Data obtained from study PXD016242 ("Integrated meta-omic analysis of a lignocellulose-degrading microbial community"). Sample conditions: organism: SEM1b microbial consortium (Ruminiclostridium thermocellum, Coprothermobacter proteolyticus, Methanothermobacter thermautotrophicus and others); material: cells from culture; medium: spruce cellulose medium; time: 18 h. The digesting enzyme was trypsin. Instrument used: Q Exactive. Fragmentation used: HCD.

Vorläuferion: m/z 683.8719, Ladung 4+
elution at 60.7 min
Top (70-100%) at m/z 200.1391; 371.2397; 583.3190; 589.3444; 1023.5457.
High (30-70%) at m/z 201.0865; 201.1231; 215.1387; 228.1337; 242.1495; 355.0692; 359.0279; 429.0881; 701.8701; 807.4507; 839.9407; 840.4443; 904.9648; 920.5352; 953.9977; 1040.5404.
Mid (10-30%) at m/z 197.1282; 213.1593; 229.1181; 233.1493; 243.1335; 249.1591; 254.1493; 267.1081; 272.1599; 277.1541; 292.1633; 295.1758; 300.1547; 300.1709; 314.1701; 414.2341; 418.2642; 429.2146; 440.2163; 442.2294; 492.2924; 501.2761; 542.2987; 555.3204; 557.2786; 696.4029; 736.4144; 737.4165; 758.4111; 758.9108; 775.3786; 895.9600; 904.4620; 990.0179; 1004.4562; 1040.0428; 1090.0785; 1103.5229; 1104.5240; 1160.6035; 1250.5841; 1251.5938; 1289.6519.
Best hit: AGIAEIVTAVEYLLEHPEIEHGTIK
ID confidence: strong, 90%
Modified residues: none
Elemental formula: C124H198N30O39
Theoretical neutral mass: 2731.4432 Da
Explained intensity: 38%
Protein match: Peptidase T (pepT, B5Y9V8)
Observed mass: 2731.458 Da
Ion assignments: y4 (418.2642), y9 (1023.5457), y10 +H (1160.6035), y11 +E (1289.6519), y12 2+ +L (701.8701), y13 2+ +L (758.4111), y14 2+ +Y (839.9407), y15 2+ +E (904.4620), y16 2+ +V (953.9977), y18 2+ +TA (1040.0428), b3 +AGI (242.1495), b5 +AE (442.2294), y4-NH3 2+ (201.1231), y15-NH3 2+ (895.9600), b4-H2O (295.1758), b8-H2O (737.4165), a5 (414.2341), int. VTA-H2O (254.1493), int. VTA (272.1599), int. AVE (300.1547), int. IAE (314.1701), y13 2+ 13C (758.9108), y14 2+ 13C (840.4443), y15 2+ 13C (904.9648), y18 2+ 13C (1040.5404)